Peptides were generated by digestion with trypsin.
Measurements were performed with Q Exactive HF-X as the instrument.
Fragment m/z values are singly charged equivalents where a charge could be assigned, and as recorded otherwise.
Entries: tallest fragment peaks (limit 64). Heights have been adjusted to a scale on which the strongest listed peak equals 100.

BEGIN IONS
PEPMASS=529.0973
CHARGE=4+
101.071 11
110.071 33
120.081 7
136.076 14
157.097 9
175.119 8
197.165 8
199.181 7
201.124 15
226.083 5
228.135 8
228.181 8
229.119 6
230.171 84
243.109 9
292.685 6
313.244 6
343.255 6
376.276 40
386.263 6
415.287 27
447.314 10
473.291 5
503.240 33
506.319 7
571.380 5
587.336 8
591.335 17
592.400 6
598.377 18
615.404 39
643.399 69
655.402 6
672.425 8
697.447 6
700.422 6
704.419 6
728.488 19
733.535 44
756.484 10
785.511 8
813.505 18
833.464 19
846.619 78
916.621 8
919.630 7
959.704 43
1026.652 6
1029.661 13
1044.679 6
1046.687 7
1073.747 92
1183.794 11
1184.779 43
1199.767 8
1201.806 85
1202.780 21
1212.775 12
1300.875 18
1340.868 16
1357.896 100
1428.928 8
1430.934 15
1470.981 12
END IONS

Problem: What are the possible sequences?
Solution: GK(+229.16)DLIGVQNLLK(+229.16)K(+229.16) (prob. 0.98)

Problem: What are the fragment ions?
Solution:
mz,ion
101.07,Q immonium
157.10,GV internal
201.12,DL-CO internal
228.14,VQ internal
229.12,DL internal
230.17,cleaved tag
243.11,QN internal
376.28,y1
415.29,b2
473.29,K(+229.16)D internal
615.40,a4
643.40,b4
728.49,a5
733.54,y2
756.48,b5
785.51,a6
813.51,b6
846.62,y3
959.70,y4
1073.75,y5
1184.78,y6-NH3
1201.81,y6
1300.88,y7
1340.87,y8-NH3
1357.90,y8
1470.98,y9

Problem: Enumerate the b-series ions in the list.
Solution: b2, b4, b5 and b6.

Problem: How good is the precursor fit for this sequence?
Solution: Against the calculated m/z of 529.0974, the error is -0.1 ppm.